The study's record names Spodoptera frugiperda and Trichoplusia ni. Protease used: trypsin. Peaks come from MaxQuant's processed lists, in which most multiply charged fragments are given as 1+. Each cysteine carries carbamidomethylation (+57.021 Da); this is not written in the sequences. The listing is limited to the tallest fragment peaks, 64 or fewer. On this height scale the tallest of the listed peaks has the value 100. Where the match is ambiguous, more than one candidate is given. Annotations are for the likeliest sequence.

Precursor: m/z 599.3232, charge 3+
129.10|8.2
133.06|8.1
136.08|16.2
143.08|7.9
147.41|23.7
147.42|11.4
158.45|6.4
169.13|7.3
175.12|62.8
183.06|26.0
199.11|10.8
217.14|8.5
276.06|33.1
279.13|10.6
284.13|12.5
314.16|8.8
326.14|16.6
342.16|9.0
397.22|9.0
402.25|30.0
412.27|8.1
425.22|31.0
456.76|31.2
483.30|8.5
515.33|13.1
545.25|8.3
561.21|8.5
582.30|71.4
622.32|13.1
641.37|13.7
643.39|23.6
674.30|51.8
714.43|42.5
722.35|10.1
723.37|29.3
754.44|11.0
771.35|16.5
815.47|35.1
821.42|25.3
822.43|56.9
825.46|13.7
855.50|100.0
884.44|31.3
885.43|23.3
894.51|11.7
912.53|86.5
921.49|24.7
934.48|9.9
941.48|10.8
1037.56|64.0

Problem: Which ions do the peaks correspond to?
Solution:
  175.12 y1+ +R
  402.25 y3+ +VQ
  515.33 y4+ +L
  643.39 y5+ +Q
  714.43 y6+ +A
  815.47 y7+ +T
  912.53 y8+ +P
  456.76 y8++
  545.25 b4+
  674.30 b5+ +E
  771.35 b6+ +P
  884.44 b7+ +I
  894.51 y8-H2O+
  217.14 a2+
  561.21 internal MYHE
  136.08 Y immonium

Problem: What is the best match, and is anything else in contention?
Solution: LMYHEPIPTAQLVQR (99%)

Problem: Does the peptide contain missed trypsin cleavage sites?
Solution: Zero.

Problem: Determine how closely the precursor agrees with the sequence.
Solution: The mass error is +1.5 ppm, as the calculated m/z is 599.3223.

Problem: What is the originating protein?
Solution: Proteasome subunit alpha type (LOC118278603, A0A2H1VM92, Spodoptera frugiperda), residues 99 to 113 (shared; other genes: 1).